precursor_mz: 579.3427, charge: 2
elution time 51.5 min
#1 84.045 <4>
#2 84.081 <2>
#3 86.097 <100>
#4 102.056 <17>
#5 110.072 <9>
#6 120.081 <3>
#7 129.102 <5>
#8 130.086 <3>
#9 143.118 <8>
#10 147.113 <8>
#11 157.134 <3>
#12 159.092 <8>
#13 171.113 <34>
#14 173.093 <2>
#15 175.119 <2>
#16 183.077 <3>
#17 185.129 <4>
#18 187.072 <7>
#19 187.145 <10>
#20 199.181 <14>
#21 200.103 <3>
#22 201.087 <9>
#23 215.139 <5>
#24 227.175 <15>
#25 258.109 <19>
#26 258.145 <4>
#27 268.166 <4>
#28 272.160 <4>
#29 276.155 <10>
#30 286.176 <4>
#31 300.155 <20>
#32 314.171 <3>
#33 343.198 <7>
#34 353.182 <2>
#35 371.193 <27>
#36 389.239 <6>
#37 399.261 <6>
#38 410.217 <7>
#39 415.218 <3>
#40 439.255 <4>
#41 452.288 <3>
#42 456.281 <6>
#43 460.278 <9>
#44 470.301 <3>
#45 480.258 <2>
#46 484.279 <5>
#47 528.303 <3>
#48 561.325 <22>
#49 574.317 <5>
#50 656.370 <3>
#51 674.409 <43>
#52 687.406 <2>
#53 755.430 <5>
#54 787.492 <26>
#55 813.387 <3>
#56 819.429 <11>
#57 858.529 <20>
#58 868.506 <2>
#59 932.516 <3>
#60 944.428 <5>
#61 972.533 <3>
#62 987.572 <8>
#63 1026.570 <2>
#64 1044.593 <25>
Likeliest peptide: LGEAILTAIEK (99%)
Modifications: none; Intensity explained: 85%; Backbone bonds with an ion: 10 of 10; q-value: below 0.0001; Source protein: 3,4-dihydroxyphenylacetate 2,3-dioxygenase (hpaD, A0A6L9JIJ2); Organism: Photorhabdus laumondii; Observed mass: 1156.671 Da
What each peak is:
* 86.097 = imm L/I
* 674.409 = y6
* 171.113 = b2
* 371.193 = b4
* 787.492 = y7
* 1044.593 = y10
* 561.325 = y5
* 858.529 = y8
* 300.155 = b3
* 258.109 = int. GEA
* 102.056 = imm E
* 227.175 = int. IL
* 199.181 = int. IL-CO
* 276.155 = y2
* 187.145 = int. LT-CO
* 460.278 = y4
* 201.087 = int. EA
* 147.113 = y1
* 143.118 = a2
* 987.572 = y9
* 187.072 = int. GE
* 343.198 = a4
* 456.281 = a5
* 389.239 = y3
* 399.261 = int. AILT
* 129.102 = y1-H2O
* 215.139 = int. LT
* 484.279 = b5
* 84.045 = imm E-H2O
* 185.129 = int. AI
* 258.145 = y2-H2O
* 286.176 = int. LTA
* 272.160 = a3
* 268.166 = int. LTA-H2O
* 157.134 = int. AI-CO
* 130.086 = y1-NH3
* 415.218 = int. TAIE
* 314.171 = int. EAI
* 183.077 = int. EA-H2O
* 173.093 = int. TA
* 84.081 = imm K-NH3
* 353.182 = b4-H2O

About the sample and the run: Species of origin: Photorhabdus laumondii. The protease used was trypsin. Instrument: Q Exactive.